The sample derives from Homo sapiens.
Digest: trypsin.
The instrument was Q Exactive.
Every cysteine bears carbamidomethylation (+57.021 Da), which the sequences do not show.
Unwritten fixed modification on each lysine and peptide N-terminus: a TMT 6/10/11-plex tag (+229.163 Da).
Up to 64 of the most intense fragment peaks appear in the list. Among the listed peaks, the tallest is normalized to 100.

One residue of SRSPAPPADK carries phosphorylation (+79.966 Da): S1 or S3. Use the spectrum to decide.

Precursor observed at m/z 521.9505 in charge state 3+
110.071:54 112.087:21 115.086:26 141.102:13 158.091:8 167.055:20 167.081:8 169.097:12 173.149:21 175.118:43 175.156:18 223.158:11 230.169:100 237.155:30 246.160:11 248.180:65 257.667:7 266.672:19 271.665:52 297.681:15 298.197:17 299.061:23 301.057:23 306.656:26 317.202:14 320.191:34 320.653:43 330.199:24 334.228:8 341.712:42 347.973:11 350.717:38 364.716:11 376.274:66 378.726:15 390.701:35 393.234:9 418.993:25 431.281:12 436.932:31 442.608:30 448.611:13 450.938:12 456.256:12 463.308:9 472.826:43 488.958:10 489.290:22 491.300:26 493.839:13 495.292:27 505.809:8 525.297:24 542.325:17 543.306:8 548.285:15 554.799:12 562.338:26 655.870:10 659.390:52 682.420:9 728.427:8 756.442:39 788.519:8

What is seen for b2 2+ at 237.155 and b1 at 317.202 fits S3 and does not fit S1. The modification is located at S3, i.e. SRS(+79.97)PAPPADK.

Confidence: secure
Peak identities:
- 376.27: y1
- 491.30: y2
- 562.34: y3
- 659.39: y4
- 330.20: y4 2+
- 756.44: y5
- 378.73: y5 2+
- 317.20: b1
- 237.16: b2 2+
- 320.65: b3 2+
- 542.33: b3-H3PO4
- 271.67: b3-H3PO4 2+
- 320.19: b4-H3PO4 2+
- 489.29: prec-H3PO4 3+
- 112.09: imm. R-NH3
- 230.17: intact tag